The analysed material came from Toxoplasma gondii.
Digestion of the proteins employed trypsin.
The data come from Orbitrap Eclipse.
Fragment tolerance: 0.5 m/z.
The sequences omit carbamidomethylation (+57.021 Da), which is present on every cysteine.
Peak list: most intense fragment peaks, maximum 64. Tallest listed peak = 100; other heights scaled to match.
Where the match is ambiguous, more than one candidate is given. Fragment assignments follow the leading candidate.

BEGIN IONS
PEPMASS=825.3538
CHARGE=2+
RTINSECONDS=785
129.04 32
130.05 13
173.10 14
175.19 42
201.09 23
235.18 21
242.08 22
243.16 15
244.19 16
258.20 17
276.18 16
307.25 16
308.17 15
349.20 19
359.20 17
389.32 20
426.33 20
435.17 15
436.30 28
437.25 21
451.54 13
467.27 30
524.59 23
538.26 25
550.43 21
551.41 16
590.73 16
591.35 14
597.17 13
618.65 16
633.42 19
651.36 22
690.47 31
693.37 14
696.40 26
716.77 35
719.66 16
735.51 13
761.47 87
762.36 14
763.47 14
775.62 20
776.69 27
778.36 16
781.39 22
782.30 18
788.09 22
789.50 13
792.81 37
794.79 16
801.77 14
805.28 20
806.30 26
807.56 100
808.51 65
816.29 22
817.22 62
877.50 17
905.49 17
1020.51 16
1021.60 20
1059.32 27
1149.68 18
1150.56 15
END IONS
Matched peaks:
175.19 → y1 +R
349.20 → y3 +SS
633.42 → y6 +ANV
690.47 → y7 +G
905.49 → y9 +TN
1020.51 → y10 +D
1149.68 → y11 +E
201.09 → b2 +AE
258.20 → b3 +G
244.19 → y2-H2O
173.10 → a2
816.29 → precursor-H2O++
817.22 → precursor-NH3++
1150.56 → y11 M+1
Possible sequences:
- AEGDQEDTNGANVSSR (confident)
Elemental formula: C62H100N22O31
Calculated mass: 1648.6925 Da
Precursor error: +0.3 ppm
Explained intensity: 22%
Bonds covered: 9 of 15
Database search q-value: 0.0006
Protein match: Uncharacterized protein (TGME49_287220, S8GQZ4)
Location: 175-190
Taxon: Toxoplasma gondii
Precursor neutral mass: 1648.693 Da
Stretches of unproven order: A1-E2, D4-Q5, T8-N9, A11-V13